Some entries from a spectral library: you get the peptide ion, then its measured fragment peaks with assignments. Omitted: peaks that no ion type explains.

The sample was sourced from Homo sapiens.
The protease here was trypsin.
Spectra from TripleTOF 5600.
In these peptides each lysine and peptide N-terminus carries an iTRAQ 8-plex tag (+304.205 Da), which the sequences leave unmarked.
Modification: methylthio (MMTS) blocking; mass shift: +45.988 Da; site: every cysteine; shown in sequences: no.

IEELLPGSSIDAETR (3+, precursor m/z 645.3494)
175.122 (16) y1;
276.164 (15) y2;
305.210 (20) cleaved tag;
390.299 (8) a1;
418.298 (58) b1;
476.254 (49) y4;
516.751 (17) y10++;
547.339 (27) b2;
591.268 (20) y5;
676.379 (100) b3;
789.473 (37) b4;
1032.485 (53) y10
Reliability: near certain, 99%

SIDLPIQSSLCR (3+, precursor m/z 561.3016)
175.121 (11) y1;
305.213 (7) cleaved tag;
324.118 (10) y2;
392.244 (14) b1;
487.317 (13) b2-H2O;
611.260 (21) y5;
620.354 (100) b3;
721.315 (8) y6-H2O;
722.287 (9) y6-NH3;
733.440 (22) b4;
739.322 (28) y6;
852.394 (9) y7;
949.454 (25) y8
Reliability: near certain, 99%

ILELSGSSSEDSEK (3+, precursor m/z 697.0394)
175.073 (7) int SS;
217.083 (7) int SE;
305.211 (32) cleaved tag;
418.298 (89) b1;
451.320 (83) y1;
503.383 (4) a2;
531.377 (24) b2;
562.354 (10) y2-H2O;
563.333 (9) y2-NH3;
580.367 (24) y2;
632.436 (15) a3;
660.424 (100) b3;
667.392 (31) y3;
773.510 (43) b4;
842.533 (10) b5-H2O;
860.532 (17) b5;
893.434 (4) y5-H2O;
911.446 (5) y5;
1004.593 (13) b7;
1091.617 (3) b8;
1211.549 (3) y9-H2O
Reliability: near certain, 99%

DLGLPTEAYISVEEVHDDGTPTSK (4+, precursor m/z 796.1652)
110.072 (9) immonium H;
136.076 (42) immonium Y;
171.114 (20) int LG;
181.098 (26) int PT-H2O;
187.107 (10) int SV;
199.107 (18) int PT;
249.161 (6) int YI-CO;
253.094 (10) int HD;
277.151 (4) int YI;
286.137 (4) int PTS;
420.237 (30) b1;
445.192 (6) int SVEE;
451.318 (19) y1;
520.338 (4) y2-H2O;
533.321 (17) b2;
538.348 (31) y2;
590.344 (53) b3;
639.405 (15) y3;
675.434 (21) a4;
703.428 (100) b4;
718.428 (6) y4-H2O;
736.455 (16) y4;
883.512 (4) b6-H2O;
1030.559 (5) b7;
1101.599 (22) b8;
1124.568 (4) y8;
1264.664 (11) b9
Reliability: near certain, 99%